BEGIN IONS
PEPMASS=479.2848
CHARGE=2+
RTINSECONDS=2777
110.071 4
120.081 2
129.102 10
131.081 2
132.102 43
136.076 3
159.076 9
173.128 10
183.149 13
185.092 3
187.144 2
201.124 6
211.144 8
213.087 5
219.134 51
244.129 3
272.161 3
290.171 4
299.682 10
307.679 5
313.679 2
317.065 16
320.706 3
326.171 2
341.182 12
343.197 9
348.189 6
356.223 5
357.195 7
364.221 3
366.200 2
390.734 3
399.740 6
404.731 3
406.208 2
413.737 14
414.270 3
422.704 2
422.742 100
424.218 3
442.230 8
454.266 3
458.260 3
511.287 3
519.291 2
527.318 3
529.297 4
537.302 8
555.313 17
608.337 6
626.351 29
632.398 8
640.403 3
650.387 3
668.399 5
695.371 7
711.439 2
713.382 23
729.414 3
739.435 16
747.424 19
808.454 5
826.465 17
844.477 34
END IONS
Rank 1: LPDKTIASL
Confidence: 99%
Elemental formula: C43H76N10O14; Calculated monoisotopic mass: 956.5542 Da; Precursor mass error: +0.8 ppm; Backbone bonds with an ion: 8 of 8; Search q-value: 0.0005; Protein: REST corepressor 3 (RCOR3, Q9P2K3); Protein positions: 115-123; Species: Homo sapiens; Measured neutral mass: 956.555 Da; Residues the ladder does not order: none
Fragment ions: y1 at 132.102, y2 at 219.134, y3 at 290.171, y6 at 632.398, y7 at 747.424, y8 at 844.477, y8^2 at 422.742, b2 at 211.144, b3 at 326.171, b4 at 454.266, b5 at 555.313, b6 at 668.399, b7 at 739.435, b8 at 826.465, b8^2 at 413.737, y2-H2O at 201.124, y3-H2O at 272.161, y7-H2O at 729.414, b5-H2O at 537.302, b6-H2O at 650.387, b8-H2O at 808.454, b8-H2O^2 at 404.731, a2 at 183.149, a5 at 527.318, a6 at 640.403, a7 at 711.439, int(AS-CO) at 131.081, int(AS) at 159.076, int(PD-CO) at 185.092, int(PD) at 213.087, int(DK) at 244.129, int(PDK) at 341.182, int(KTIA) at 414.270, int(PDKT) at 442.230, int(DKTI) at 458.260, int(PDKTIA) at 626.351

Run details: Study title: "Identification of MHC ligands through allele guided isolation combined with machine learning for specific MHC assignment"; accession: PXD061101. The sample was obtained from Homo sapiens. Conditions of this sample: strain: LP-1; material: cell line MHC class I immunopeptides; extract: 35% acetonitrile C18 elution. Undigested sample; no protease applied. The fragmentation method was HCD, and the measurements were made on Q Exactive.